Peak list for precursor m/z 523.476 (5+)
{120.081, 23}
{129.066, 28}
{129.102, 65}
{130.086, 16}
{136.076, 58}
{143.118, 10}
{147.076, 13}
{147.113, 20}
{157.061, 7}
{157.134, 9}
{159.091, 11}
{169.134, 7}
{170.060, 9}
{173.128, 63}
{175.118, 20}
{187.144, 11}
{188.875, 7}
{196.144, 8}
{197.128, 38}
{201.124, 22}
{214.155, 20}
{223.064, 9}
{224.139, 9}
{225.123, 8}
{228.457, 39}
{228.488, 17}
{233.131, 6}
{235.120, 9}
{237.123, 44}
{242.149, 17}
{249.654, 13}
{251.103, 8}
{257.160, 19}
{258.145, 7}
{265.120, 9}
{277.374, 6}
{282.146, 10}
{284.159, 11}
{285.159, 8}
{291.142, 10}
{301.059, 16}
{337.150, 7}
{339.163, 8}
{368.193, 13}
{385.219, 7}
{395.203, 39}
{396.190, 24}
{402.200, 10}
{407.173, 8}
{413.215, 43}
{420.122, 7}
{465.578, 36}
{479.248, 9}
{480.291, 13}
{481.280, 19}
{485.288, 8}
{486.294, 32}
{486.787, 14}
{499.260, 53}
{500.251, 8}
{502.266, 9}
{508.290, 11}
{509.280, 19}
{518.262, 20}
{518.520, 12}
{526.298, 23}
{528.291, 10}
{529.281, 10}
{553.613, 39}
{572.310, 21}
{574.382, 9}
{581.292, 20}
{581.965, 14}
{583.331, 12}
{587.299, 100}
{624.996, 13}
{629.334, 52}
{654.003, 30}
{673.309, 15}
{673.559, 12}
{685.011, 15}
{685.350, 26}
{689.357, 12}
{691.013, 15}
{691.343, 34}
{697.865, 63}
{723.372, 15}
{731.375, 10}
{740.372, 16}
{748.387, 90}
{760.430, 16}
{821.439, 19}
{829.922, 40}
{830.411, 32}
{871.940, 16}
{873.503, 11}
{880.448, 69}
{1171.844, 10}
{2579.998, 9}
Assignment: QIGGGIQSITYTHNGDISRKPNTR
ID confidence: 0.99
Modifications: none
Chemical formula: C110H181N37O37
Share of listed intensity explained: 54%
Cleavages seen: 13 of 23
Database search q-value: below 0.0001
Taxon: Homo sapiens
Residues whose order the peaks leave open: Q1-I2, G15-D16, I17-T23
Peaks accounted for:
* 587.299 = y15³⁺
* 748.387 = y13²⁺
* 880.448 = y15²⁺
* 697.865 = y12²⁺
* 173.128 = SI-CO internal
* 136.076 = immonium Y
* 499.260 = y13³⁺
* 629.334 = y11²⁺
* 237.123 = TY-CO internal
* 413.215 = b5
* 829.922 = y14²⁺
* 553.613 = y14³⁺
* 395.203 = b5-H2O
* 465.578 = y12³⁺
* 486.294 = y8²⁺
* 654.003 = y17³⁺
* 396.190 = b5-NH3
* 526.298 = b6
* 201.124 = SI internal
* 572.310 = y10²⁺
* 175.118 = y1
* 214.155 = a2
* 242.149 = b2
* 871.940 = y15-NH3²⁺
* 723.372 = b8-H2O
* 624.996 = y16³⁺
* 689.357 = y12-NH3²⁺
* 508.290 = b6-H2O
* 282.146 = b3-NH3
* 479.248 = ITYT internal
* 224.139 = b2-H2O
* 265.120 = TY internal
* 339.163 = b4-NH3
* 225.123 = b2-NH3
* 385.219 = a5

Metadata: organism=Homo sapiens. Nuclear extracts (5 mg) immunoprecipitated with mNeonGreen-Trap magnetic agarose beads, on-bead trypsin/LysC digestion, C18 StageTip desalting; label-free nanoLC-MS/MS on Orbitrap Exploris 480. Recorded for this sample: strain: HEK-293T; material: nuclear extract; extract: mNeonGreen-Trap immunoprecipitation. Enzyme used for proteolysis: trypsin. Measured on Orbitrap Exploris 480 (HCD).